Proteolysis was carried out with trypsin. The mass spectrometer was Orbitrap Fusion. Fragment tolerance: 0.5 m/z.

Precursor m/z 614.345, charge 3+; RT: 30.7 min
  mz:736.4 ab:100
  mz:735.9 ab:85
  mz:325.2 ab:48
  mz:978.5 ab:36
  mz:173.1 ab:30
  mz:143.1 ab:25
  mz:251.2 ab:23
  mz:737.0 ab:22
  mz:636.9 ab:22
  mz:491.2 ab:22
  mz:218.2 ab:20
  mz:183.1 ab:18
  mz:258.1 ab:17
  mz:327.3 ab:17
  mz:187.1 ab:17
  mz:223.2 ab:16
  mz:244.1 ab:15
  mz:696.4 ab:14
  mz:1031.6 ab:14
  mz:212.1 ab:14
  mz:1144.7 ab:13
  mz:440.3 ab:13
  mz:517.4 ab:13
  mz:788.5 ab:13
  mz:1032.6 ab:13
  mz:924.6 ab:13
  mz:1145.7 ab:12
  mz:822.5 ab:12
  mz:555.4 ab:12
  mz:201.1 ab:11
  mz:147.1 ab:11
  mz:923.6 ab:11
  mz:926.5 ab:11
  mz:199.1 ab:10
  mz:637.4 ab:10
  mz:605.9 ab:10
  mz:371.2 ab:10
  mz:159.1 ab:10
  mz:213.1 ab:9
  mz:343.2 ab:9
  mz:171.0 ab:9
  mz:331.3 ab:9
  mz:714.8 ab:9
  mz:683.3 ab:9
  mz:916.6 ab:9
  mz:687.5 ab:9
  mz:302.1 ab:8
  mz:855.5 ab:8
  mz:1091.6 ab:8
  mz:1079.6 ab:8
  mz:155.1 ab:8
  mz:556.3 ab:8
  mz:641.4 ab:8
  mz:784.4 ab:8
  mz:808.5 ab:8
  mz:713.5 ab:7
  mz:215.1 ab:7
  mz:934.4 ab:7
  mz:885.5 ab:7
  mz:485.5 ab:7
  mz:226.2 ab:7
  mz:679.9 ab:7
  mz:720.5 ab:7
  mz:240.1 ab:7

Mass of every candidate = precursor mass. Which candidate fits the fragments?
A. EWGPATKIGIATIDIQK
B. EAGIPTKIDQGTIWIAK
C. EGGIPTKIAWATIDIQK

Candidate B, EAGIPTKIDQGTIWIAK. b and y ions matched in the spectrum: 3 for A, 16 for B and 7 for C.

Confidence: 0.99
What each peak is: 147.1 y1 +K; 218.2 y2 +A; 331.3 y3 +I; 517.4 y4 +W; 788.5 y7 +GTI; 916.6 y8 +Q; 1031.6 y9 +D; 1144.7 y10 +I; 636.9 y11²⁺ +K; 687.5 y12²⁺ +T; 735.9 y13²⁺ +P; 491.2 y13³⁺; 201.1 b2 +EA; 258.1 b3 +G; 371.2 b4 +I; 713.5 y6-H2O; 183.1 b2-H2O; 240.1 b3-H2O; 173.1 a2; 343.2 a4; 440.3 a5; 159.1 immonium W; 1145.7 y10 isotope